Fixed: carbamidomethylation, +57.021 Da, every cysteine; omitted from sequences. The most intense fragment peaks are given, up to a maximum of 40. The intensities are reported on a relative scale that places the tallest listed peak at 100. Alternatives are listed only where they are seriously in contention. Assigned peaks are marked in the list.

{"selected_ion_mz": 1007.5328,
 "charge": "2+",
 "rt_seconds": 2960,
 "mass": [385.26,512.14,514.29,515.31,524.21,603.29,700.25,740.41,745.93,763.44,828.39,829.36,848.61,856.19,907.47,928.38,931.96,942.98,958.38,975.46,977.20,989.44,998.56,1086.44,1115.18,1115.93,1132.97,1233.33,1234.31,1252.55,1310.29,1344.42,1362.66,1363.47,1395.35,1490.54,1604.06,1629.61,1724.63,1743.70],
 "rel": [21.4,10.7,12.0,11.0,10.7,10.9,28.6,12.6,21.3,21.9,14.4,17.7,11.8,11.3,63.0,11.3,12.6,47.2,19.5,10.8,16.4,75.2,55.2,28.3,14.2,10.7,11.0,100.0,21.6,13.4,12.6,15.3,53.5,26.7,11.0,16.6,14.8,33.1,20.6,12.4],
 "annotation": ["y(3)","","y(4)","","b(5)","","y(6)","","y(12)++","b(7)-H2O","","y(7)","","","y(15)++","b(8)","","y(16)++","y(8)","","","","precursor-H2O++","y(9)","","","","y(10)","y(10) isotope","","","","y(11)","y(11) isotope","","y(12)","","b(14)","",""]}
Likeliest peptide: EAPILKEFKEEGEEIPR
Match probability: 0.99
Alternative assignments: nothing close
Modified residues: none
Chemical formula: C90H144N22O30
Error: +4.6 ppm
Intensity explained: 65%
Organism: Homo sapiens
Observed mass: 2013.051 Da

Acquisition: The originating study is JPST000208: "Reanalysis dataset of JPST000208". The sample under study is from Homo sapiens. Recorded for this sample: material: cultured cells; health: colorectal cancer; mixed cell lines: SW480 (non-metastatic) and SW620 (metastatic). Cleaved with trypsin. Mass spectrometer: LTQ Orbitrap Velos. Expect fragment mass errors of up to 0.5 m/z.